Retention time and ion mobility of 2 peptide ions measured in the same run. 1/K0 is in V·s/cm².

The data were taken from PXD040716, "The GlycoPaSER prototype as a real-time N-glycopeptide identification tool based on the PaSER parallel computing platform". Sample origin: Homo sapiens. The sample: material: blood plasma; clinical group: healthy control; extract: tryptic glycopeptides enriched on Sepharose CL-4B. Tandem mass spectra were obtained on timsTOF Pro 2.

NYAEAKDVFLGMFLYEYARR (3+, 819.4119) RT 14.0 min; 1/K0 = 1.143
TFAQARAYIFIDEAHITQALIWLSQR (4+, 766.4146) RT 16.1 min; 1/K0 = 1.053